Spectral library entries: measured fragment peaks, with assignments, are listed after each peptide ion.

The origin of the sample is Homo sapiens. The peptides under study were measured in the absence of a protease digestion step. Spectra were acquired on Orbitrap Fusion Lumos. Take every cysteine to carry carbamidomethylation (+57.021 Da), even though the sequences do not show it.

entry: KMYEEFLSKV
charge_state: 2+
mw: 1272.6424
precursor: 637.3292
Mz: [120.080, 129.102, 178.151, 185.164, 213.159, 216.134, 246.181, 260.142, 333.212, 431.134, 449.141, 459.128, 473.143, 477.138, 483.129, 487.122, 487.158, 495.151, 501.138, 505.132, 505.171, 509.143, 519.150, 523.101, 523.145, 527.153, 529.133, 531.219, 537.139, 538.163, 541.113, 545.163, 547.144, 555.149, 559.138, 565.155, 569.781, 573.157, 579.781, 583.145, 593.363, 599.149, 601.157, 628.322, 681.290, 682.304, 722.406, 828.359, 851.447, 898.981, 913.448, 941.440, 997.495, 1010.465, 1014.512, 1019.660, 1024.199, 1028.476, 1060.432, 1131.304, 1145.551, 1174.580, 1256.625, 1273.648]
intensity: [20, 283, 28, 14, 13, 69, 47, 17, 47, 15, 19, 38, 45, 50, 23, 17, 17, 15, 114, 40, 18, 28, 83, 25, 23, 60, 86, 14, 19, 18, 32, 26, 140, 75, 13, 44, 14, 54, 18, 13, 15, 13, 26, 17, 22, 20, 18, 52, 25, 14, 19, 148, 12, 43, 217, 13, 17, 167, 22, 87, 180, 103, 134, 1000]
ion: ["imm F", null, null, null, null, null, "y2", "b2", "y3", null, null, null, null, null, null, null, null, null, null, null, null, null, null, null, null, null, null, null, null, null, null, null, null, null, null, null, "b9-H2O^2+", null, null, null, "y5", null, null, "parent-H2O^2+", "b5", null, "y6", "b6", "y7", null, "a7", "b7", null, "b8-H2O", "y8", null, null, "b8", null, null, "y9", null, null, "parent"]
Estimated confidence: very strong, 99%